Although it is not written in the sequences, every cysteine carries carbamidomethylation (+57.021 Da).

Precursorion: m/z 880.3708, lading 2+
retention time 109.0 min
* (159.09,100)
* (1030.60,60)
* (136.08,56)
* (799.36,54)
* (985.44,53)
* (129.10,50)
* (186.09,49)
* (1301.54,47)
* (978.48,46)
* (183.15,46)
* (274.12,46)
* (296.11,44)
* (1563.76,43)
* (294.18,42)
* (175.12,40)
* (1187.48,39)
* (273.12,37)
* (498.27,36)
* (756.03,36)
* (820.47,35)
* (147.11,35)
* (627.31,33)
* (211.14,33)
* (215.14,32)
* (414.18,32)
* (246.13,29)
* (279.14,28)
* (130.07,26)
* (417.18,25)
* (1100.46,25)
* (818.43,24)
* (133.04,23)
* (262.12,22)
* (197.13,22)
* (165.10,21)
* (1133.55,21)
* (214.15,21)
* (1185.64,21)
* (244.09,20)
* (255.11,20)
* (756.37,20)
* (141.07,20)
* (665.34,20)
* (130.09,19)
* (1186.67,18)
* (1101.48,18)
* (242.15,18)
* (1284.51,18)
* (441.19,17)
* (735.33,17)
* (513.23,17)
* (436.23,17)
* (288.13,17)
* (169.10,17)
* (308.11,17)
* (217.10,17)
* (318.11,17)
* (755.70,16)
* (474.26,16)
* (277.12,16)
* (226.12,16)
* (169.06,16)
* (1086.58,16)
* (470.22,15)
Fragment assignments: 147.11 [y1 +K]; 294.18 [y2 +F]; 498.27 [y4 +GF]; 627.31 [y5 +E]; 799.36 [y7 +GD]; 985.44 [y8 +W]; 1100.46 [y9 +D]; 1301.54 [y11 +NS]; 186.09 [b2 +AN]; 273.12 [b3 +S]; 129.10 [y1-H2O]; 130.09 [y1-NH3]; 1284.51 [y11-NH3]; 169.06 [b2-NH3]; 255.11 [b3-H2O]; 441.19 [b4-H2O]; 159.09 [immonium W]
Top hit: ANSWNSDWGDEGFFK
Confidence: firm, 99%
Modified residues: none | Elemental formula: C80H102N20O26 | Calculated mass: 1758.7274 Da | Precursor mass error: -0.2 ppm | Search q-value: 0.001 | Order taken from the database: A1-N2, N5-S6, G9-D10, G12-F13

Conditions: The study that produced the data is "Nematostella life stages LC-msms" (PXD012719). The sample was obtained from Nematostella vectensis. The protein sample was treated with trypsin for digestion. Recorded with HCD fragmentation (instrument: Q Exactive).